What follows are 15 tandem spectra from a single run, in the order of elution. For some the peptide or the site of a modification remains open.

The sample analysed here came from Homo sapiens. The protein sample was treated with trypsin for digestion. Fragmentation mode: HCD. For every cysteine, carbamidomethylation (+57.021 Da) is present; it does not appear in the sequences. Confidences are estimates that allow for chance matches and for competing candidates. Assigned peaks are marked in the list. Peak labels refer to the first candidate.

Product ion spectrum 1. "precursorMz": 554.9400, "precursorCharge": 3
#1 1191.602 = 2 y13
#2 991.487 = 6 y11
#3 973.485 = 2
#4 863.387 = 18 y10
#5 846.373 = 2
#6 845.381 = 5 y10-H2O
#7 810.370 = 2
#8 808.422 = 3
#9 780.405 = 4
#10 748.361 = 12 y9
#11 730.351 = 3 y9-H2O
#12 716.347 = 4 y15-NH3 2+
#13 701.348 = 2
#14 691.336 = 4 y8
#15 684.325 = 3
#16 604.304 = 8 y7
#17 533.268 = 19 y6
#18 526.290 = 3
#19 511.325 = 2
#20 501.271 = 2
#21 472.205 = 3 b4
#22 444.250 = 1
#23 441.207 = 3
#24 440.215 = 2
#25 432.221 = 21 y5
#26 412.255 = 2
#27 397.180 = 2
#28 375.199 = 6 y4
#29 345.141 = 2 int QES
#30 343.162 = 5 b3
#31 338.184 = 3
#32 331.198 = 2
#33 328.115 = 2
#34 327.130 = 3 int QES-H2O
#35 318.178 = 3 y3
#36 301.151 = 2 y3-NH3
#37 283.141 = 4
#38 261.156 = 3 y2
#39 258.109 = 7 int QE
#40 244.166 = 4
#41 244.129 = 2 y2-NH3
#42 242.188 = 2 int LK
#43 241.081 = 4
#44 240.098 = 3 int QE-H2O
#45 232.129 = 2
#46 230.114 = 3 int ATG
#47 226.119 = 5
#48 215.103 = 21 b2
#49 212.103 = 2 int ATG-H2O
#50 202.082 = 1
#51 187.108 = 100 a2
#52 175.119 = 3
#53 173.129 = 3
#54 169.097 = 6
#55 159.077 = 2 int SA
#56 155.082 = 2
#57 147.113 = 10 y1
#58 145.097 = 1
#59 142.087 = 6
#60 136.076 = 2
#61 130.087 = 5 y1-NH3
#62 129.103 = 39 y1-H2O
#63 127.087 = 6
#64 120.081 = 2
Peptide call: DVQESLKN[+0.9840]GSATGGGNK
Estimated probability: 0.90
Elemental formula: C66H111N21O29; Theoretical neutral mass: 1661.7857 Da; Intensity explained: 78%; Bond coverage: 14 of 16; Source protein: Origin recognition complex subunit 2 (ORC2, Q13416)

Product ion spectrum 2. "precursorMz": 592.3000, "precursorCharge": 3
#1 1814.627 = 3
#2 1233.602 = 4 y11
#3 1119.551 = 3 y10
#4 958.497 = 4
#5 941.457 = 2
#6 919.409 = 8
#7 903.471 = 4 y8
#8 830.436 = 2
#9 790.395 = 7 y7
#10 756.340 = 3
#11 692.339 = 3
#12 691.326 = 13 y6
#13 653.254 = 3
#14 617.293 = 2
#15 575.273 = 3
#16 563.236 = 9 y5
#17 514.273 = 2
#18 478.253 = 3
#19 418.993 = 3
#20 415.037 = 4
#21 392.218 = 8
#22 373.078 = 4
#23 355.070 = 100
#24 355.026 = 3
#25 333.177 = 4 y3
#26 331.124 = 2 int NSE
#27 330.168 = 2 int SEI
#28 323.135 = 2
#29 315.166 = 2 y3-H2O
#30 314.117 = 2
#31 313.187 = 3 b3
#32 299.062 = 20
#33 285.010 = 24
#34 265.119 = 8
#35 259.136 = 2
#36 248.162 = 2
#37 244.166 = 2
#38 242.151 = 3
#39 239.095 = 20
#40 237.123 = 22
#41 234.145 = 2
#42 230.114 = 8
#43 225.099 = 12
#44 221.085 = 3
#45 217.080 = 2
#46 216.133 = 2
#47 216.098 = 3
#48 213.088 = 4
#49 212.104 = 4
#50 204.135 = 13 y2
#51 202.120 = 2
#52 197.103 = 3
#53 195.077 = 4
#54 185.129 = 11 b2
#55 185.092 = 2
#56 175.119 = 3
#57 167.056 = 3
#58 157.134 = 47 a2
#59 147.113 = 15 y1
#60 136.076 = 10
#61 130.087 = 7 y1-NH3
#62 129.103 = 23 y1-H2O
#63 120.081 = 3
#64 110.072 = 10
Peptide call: ALQTQNSEIVKDDEGK
Estimated probability: 0.99
Elemental formula: C73H123N21O30; Theoretical neutral mass: 1773.8745 Da; Intensity explained: 33%; Bond coverage: 11 of 15; Source protein: Metal-response element-binding transcription factor 2 (MTF2, Q9Y483)

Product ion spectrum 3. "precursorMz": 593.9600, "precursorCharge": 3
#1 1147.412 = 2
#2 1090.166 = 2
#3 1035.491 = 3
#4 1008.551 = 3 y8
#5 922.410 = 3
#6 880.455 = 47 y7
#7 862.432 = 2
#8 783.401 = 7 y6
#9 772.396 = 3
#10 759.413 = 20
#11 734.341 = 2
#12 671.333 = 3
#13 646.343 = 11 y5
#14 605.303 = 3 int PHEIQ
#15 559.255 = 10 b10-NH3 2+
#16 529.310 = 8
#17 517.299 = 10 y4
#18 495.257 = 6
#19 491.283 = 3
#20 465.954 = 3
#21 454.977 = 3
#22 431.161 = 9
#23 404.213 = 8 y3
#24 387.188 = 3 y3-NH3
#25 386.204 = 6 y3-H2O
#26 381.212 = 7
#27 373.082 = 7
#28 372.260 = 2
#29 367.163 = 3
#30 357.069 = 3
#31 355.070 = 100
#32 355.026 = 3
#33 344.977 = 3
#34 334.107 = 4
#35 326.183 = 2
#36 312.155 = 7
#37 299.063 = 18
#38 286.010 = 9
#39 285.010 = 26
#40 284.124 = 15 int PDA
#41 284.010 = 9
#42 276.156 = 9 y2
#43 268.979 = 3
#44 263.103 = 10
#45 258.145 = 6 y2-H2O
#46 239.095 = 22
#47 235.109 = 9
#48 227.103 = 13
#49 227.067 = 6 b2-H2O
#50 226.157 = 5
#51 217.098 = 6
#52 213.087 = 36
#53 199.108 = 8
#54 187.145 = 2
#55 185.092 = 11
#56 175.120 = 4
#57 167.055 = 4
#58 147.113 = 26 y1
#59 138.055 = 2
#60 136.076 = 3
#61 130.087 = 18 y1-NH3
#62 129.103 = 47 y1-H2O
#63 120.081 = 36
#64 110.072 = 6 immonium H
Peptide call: Q[+0.9840]DLPDAMKPHEIQEK
Estimated probability: 0.95
Elemental formula: C76H122N20O27S; Theoretical neutral mass: 1778.8509 Da; Intensity explained: 35%; Bond coverage: 8 of 14; Source protein: ADP-ribosylation factor 6 (ARF6, P62330)

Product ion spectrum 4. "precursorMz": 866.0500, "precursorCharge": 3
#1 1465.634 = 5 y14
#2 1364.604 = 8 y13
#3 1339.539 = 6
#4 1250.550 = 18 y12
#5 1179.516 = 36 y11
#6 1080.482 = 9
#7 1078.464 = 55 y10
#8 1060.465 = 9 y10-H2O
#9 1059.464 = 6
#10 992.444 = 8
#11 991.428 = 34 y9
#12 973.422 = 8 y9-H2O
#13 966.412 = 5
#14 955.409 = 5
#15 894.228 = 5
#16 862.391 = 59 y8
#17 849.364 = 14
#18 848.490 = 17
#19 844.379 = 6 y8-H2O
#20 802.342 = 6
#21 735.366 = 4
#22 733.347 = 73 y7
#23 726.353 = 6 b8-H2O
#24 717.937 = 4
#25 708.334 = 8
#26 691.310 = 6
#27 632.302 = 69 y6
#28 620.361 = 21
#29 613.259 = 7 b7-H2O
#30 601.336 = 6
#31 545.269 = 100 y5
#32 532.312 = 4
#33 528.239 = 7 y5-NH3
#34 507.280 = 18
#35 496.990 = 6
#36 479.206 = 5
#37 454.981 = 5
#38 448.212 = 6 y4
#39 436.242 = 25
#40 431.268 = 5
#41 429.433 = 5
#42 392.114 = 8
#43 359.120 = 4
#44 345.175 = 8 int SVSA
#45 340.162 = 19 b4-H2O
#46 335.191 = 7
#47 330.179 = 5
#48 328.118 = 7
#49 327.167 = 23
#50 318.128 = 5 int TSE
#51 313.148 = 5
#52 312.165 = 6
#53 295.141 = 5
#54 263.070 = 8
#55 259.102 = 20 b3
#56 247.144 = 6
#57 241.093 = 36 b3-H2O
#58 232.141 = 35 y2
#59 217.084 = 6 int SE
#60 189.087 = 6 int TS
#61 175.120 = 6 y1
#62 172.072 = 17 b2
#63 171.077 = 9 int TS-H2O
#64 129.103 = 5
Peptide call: GNSVSAN[+0.9840]LGDNTTNATSEETSPSEGR
Estimated probability: 0.45
Not ruled out: GNSVSANLGDN[+0.9840]TTNATSEETSPSEGR (prob. 0.40); GNSVSANLGDNTTNATSEETSPSEGR selected as M+1 (prob. 0.10)
Source protein: Nucleosome-remodeling factor subunit BPTF (BPTF, Q12830)

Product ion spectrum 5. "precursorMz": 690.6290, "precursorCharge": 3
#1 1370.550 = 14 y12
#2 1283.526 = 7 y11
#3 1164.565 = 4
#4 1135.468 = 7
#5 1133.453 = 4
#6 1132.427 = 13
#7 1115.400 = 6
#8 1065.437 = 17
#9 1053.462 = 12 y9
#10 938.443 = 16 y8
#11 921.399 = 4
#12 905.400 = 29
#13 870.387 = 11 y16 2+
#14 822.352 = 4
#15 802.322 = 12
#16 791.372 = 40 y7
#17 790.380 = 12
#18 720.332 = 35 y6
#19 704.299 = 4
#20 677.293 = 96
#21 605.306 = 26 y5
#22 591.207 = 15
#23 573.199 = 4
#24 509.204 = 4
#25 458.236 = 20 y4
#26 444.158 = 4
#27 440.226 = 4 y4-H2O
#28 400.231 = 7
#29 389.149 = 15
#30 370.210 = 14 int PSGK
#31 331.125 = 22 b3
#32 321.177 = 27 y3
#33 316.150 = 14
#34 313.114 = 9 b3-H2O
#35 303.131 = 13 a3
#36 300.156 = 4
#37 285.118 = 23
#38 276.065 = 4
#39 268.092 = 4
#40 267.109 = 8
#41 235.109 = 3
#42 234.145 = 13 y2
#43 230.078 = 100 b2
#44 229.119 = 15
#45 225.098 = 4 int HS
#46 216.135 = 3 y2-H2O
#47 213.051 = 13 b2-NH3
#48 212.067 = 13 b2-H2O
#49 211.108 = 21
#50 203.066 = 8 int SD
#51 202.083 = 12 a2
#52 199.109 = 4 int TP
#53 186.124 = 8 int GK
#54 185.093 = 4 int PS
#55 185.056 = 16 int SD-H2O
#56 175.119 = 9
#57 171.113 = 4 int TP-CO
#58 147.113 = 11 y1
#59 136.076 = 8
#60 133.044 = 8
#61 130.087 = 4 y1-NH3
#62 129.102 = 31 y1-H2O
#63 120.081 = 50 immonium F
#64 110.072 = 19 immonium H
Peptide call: DNTPSGKSDDDFADFHSSK
Estimated probability: 0.99
Elemental formula: C86H124N24O36; Theoretical neutral mass: 2068.8610 Da; Intensity explained: 61%; Bond coverage: 13 of 18; Source protein: Synergin gamma (SYNRG, Q9UMZ2)

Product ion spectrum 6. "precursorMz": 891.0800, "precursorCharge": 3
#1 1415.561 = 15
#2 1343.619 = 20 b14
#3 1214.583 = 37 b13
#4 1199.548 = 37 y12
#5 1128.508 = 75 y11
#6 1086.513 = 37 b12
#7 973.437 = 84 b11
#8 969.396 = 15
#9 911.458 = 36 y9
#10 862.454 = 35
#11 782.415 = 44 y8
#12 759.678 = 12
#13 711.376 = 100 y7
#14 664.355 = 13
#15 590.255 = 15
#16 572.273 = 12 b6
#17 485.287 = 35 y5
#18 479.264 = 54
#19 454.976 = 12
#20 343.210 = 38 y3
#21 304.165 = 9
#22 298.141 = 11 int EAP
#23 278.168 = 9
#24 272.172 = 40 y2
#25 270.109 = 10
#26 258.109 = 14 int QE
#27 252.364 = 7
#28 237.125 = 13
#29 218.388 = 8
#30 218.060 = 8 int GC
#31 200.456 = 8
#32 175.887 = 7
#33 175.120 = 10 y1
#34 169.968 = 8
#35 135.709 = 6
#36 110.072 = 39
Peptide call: RGEAASGSGAELQEQAGCEAPEAAAPR selected as M+1
Estimated probability: 0.90
Elemental formula: C106H172N36O43S; Theoretical neutral mass: 2669.2100 Da; Intensity explained: 68%; Bond coverage: 14 of 26; Source protein: Protein FAM8A1 (FAM8A1, Q9UBU6)

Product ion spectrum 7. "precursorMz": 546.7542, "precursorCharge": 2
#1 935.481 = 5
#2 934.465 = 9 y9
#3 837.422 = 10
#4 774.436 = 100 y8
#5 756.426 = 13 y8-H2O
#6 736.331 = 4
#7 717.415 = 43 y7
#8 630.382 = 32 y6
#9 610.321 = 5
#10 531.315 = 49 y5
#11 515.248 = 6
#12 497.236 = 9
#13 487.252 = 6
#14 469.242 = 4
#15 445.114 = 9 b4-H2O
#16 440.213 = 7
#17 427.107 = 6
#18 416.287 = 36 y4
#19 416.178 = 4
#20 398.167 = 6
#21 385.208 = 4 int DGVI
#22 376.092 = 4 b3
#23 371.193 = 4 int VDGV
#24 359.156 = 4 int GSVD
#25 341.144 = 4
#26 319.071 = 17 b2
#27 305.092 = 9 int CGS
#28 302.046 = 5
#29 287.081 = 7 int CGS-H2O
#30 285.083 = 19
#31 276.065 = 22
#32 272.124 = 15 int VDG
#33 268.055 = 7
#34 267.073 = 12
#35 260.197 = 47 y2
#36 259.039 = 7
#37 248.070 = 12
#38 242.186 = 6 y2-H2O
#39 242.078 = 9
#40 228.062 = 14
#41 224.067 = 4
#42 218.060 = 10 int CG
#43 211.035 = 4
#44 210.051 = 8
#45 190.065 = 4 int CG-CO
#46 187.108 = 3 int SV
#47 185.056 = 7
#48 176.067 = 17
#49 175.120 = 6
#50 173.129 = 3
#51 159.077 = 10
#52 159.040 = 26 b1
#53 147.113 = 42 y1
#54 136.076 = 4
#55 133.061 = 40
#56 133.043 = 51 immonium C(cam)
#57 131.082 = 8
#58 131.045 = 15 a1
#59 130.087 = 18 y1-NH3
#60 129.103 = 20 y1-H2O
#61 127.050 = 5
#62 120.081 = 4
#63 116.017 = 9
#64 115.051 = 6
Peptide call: [+43.0058]-DCGSVDGVIK
Estimated probability: 0.99
Elemental formula: C43H73N13O18S; Theoretical neutral mass: 1091.4917 Da; Intensity explained: 65%; Bond coverage: 8 of 9; Source protein: NPC intracellular cholesterol transporter 2 (NPC2, P61916)

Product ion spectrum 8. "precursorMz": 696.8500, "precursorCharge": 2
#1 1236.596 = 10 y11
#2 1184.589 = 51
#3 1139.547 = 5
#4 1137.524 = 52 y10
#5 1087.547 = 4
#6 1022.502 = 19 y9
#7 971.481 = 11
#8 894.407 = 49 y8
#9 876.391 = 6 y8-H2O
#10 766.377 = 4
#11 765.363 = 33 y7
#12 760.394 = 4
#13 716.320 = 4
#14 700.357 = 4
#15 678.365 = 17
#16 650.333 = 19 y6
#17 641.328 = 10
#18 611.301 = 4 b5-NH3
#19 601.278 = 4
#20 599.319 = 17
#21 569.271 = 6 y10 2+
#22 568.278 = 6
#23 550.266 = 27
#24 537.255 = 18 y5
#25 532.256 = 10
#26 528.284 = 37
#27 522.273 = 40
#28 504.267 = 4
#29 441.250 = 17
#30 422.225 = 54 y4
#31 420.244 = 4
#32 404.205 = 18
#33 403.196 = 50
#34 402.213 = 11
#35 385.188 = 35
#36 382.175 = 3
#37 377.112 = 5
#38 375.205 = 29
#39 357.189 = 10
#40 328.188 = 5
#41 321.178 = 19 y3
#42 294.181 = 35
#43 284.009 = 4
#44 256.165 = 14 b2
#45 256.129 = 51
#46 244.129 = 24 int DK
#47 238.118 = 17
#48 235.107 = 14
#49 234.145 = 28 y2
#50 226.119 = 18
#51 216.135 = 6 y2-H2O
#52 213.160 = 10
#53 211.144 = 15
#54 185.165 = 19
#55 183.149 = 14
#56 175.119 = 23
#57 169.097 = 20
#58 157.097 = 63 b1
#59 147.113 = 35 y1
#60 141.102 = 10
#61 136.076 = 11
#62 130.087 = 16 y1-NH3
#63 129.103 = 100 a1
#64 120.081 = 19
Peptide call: [+43.0058]-LVDKEDIDTSSK
Estimated probability: 0.99
Elemental formula: C57H97N15O25; Theoretical neutral mass: 1391.6780 Da; Intensity explained: 44%; Bond coverage: 11 of 11; Source protein: RNA-binding protein 6 (RBM6, P78332)

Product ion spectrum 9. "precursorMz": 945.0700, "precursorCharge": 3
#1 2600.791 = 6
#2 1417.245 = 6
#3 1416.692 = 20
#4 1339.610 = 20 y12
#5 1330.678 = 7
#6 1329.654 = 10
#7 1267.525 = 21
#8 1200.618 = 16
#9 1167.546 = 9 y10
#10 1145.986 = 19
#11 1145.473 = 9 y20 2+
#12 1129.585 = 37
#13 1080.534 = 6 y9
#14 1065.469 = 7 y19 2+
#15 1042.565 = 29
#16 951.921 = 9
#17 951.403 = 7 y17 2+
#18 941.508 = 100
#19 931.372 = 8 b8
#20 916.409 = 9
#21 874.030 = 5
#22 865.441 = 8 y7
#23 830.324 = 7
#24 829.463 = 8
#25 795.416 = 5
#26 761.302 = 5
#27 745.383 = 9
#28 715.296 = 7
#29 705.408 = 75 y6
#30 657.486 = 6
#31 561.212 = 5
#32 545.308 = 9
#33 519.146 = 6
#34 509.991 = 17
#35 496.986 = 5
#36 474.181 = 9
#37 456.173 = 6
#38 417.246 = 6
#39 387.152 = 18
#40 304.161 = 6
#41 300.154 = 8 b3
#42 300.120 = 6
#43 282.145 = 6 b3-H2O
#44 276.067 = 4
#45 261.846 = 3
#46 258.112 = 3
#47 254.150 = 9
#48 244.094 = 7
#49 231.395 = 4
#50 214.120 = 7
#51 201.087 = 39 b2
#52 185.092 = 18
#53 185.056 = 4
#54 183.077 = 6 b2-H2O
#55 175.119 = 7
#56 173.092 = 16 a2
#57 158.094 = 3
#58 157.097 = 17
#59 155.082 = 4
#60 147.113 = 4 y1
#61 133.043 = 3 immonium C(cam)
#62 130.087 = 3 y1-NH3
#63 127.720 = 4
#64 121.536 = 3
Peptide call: EAVNECDIAETCTGDSSQCPPNLHK selected as M+1
Estimated probability: 0.85
Elemental formula: C112H178N34O46S3; Theoretical neutral mass: 2831.1797 Da; Intensity explained: 31%; Bond coverage: 11 of 24; Source protein: Disintegrin and metalloproteinase domain-containing protein 11 (ADAM11, O75078)

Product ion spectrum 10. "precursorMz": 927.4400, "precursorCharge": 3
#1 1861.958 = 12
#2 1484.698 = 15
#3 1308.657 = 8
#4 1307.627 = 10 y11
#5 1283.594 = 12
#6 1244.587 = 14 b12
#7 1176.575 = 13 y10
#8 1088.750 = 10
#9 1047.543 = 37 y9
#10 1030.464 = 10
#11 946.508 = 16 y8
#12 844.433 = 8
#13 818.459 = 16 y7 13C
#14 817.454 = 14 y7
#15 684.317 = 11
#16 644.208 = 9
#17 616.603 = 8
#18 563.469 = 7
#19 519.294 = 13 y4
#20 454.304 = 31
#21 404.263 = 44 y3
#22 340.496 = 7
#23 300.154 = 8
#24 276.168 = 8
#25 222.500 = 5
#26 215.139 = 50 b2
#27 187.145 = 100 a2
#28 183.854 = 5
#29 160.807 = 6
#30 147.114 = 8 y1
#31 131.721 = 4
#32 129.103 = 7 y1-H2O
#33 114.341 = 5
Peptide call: TITSQDKPSGNDVEMETEANLDTRK selected as M+1
Estimated probability: 0.80
Not ruled out: TITSQDKPSGN[+0.9840]DVEMETEANLDTRK (prob. 0.05)
Source protein: Telomeric repeat-binding factor 1 (TERF1, P54274)

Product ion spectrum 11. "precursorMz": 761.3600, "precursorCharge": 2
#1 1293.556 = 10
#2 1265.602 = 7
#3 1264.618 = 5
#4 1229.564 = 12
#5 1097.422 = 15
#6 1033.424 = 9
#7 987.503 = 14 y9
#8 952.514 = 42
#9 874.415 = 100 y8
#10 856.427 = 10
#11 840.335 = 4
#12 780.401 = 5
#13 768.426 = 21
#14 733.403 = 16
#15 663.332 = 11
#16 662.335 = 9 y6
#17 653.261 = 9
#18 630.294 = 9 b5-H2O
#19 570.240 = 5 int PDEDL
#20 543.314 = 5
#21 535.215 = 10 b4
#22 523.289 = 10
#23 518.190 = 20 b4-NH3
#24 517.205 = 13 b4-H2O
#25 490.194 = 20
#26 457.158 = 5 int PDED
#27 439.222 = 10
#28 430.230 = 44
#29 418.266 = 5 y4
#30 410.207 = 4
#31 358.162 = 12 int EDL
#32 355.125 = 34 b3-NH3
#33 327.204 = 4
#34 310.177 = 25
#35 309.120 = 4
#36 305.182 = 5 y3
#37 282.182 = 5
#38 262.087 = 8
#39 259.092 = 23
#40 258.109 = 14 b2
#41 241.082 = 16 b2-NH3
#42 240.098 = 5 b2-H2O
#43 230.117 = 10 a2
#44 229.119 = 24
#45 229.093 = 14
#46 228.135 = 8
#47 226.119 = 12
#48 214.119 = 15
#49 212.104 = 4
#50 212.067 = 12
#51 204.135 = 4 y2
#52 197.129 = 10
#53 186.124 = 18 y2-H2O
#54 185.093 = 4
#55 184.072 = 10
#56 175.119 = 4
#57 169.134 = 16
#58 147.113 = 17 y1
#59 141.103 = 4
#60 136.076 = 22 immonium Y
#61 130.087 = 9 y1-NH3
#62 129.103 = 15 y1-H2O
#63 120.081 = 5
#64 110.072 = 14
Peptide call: QENYIPDEDLTGK
Estimated probability: 0.99
Elemental formula: C65H100N16O26; Theoretical neutral mass: 1520.6995 Da; Intensity explained: 43%; Bond coverage: 8 of 12; Source protein: Zinc finger FYVE domain-containing protein 9 (ZFYVE9, O95405)

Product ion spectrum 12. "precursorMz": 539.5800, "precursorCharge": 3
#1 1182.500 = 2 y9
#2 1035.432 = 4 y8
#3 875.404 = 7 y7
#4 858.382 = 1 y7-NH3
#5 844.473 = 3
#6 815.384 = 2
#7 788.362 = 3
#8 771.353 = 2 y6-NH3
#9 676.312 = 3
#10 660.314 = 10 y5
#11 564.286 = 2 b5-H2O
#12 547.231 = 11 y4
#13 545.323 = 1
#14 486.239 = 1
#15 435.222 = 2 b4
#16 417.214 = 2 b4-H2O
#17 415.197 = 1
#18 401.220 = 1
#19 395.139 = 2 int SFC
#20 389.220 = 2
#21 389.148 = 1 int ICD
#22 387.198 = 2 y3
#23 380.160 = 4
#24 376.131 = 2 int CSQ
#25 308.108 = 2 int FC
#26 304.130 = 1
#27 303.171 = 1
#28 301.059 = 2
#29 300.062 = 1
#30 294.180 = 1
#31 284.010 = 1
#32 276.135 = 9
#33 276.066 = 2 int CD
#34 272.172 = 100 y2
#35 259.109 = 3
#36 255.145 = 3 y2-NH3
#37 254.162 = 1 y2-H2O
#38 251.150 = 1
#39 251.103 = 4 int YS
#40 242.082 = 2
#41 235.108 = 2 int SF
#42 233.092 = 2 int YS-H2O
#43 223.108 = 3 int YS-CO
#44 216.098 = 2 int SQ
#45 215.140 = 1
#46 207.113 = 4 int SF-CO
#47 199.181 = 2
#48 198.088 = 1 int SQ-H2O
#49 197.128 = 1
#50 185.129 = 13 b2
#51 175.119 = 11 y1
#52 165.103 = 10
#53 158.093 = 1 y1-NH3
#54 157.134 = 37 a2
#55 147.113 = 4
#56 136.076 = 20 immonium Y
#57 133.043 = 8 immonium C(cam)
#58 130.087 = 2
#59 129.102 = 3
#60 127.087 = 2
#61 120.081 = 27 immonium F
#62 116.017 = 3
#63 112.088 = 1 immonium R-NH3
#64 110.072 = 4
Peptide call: AIYSFCSQICDPR
Estimated probability: 0.99
Elemental formula: C69H105N19O22S2; Theoretical neutral mass: 1615.7123 Da; Intensity explained: 79%; Bond coverage: 9 of 12; Source protein: Pre-mRNA-splicing factor SYF1 (XAB2, Q9HCS7)

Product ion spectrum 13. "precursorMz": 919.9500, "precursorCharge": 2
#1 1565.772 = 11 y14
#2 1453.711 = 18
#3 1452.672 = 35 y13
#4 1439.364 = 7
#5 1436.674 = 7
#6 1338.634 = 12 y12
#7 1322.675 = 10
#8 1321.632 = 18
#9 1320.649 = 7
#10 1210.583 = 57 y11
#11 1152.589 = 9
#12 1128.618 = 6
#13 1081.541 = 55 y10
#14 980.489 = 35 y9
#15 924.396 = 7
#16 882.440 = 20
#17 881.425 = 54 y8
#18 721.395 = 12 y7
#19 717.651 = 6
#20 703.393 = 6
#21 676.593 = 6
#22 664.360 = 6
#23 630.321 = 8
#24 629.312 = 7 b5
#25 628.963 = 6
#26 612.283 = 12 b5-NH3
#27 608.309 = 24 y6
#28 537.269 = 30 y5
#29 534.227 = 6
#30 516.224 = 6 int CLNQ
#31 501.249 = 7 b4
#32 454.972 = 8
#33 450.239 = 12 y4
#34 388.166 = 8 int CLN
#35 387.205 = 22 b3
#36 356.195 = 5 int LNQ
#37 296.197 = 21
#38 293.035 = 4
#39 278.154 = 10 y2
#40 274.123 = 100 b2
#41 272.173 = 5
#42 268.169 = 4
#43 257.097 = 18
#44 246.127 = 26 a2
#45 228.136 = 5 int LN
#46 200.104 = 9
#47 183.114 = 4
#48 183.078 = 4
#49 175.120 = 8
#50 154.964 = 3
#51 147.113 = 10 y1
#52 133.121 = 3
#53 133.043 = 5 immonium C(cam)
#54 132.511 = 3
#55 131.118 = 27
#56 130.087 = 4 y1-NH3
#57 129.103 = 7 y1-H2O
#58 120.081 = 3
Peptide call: LCLNQETVCLASTAMK
Estimated probability: 0.99
Elemental formula: C75H131N21O26S3; Theoretical neutral mass: 1837.8736 Da; Intensity explained: 67%; Bond coverage: 13 of 15; Source protein: F-box/WD repeat-containing protein 1A (BTRC, Q9Y297)

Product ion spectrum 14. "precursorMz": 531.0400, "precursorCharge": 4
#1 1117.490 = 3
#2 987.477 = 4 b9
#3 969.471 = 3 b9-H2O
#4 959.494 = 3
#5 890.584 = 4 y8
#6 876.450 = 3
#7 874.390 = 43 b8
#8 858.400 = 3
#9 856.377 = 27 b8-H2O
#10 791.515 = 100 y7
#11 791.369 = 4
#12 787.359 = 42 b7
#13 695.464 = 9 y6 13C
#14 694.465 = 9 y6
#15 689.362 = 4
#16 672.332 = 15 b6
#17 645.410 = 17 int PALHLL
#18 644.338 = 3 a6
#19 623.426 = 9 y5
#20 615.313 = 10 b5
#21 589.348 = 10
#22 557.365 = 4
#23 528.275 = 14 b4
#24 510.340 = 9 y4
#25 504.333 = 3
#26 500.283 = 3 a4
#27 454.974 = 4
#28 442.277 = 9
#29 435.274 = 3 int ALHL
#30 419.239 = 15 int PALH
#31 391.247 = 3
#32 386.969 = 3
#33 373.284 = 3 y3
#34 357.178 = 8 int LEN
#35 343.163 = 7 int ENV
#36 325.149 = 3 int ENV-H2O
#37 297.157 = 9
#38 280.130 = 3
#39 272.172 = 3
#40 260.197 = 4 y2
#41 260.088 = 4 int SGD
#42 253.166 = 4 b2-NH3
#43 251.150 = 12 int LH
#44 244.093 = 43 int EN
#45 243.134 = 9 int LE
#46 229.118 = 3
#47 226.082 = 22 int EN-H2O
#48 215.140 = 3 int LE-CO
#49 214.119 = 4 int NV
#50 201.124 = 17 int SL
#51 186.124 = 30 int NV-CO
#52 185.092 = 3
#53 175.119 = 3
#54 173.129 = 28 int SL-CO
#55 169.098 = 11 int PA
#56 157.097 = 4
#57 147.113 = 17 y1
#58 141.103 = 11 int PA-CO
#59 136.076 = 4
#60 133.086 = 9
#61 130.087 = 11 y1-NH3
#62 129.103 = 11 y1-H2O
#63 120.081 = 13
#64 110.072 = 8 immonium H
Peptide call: IREESGDSLENVPALHLLK selected as M+1
Estimated probability: 0.90
Elemental formula: C92H154N26O31; Theoretical neutral mass: 2119.1273 Da; Intensity explained: 84%; Bond coverage: 14 of 18; Source protein: Centrosome-associated protein 350 (CEP350, Q5VT06)

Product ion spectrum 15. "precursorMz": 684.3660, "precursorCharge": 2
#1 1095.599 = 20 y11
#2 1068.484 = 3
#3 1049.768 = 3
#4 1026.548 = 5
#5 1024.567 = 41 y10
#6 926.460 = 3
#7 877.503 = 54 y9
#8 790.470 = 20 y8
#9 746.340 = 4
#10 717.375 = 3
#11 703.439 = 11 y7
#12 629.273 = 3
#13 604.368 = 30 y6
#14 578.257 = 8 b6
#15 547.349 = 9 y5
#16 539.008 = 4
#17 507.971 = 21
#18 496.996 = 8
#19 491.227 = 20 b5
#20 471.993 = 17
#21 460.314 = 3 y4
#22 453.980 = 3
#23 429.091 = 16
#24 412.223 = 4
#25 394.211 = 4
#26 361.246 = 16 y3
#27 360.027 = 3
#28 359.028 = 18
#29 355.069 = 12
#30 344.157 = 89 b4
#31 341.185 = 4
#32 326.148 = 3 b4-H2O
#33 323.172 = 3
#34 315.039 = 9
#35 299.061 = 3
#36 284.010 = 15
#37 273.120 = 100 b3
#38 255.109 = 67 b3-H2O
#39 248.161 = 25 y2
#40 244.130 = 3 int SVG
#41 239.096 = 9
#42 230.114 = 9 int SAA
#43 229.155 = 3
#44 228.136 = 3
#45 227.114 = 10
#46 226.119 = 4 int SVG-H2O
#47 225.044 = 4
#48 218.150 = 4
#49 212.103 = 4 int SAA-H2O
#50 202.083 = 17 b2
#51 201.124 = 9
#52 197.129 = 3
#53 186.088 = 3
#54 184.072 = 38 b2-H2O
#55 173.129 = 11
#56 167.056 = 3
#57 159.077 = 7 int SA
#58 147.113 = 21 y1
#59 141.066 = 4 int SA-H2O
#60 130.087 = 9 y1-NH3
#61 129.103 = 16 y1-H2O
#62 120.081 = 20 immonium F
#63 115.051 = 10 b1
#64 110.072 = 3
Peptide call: [+43.0058]-ASAAFSSVGSVITK
Estimated probability: 0.99
Elemental formula: C59H98N16O21; Theoretical neutral mass: 1366.7092 Da; Intensity explained: 74%; Bond coverage: 13 of 13; Source protein: Tumor protein D52 (TPD52, P55327)